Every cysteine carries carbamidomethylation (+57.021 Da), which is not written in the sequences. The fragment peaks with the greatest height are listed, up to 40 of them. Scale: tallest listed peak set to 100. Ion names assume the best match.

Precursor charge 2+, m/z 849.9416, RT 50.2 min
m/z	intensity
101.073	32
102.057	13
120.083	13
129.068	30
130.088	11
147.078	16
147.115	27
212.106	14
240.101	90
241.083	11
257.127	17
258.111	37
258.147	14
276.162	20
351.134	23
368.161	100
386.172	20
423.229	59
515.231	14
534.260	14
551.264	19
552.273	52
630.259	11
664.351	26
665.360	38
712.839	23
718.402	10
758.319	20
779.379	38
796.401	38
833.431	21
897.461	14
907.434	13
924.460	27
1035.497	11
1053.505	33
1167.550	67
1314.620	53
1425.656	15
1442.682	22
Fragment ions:
Imm-F: 120.083
y1-NH3+: 130.088
y1+: 147.115
y13++: 664.351
y9+: 897.461
ID: VGGASGPLYGSAFIGM(+15.99)AK (low); or RVVTYCTGGIRCEK (very low)
More than one sequence is compatible with the scan.
Precursor neutral mass: 1697.869 Da

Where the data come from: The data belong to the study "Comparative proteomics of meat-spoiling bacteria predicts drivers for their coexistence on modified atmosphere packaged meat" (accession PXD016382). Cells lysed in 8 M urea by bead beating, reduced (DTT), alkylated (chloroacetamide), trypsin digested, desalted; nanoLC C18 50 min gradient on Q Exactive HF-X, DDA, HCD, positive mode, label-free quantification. Sample conditions: material: bacterial cells; medium: meat simulation medium; time: exponential growth phase. The sample was digested using trypsin. Acquisition details: instrument Q Exactive HF-X, fragmentation HCD.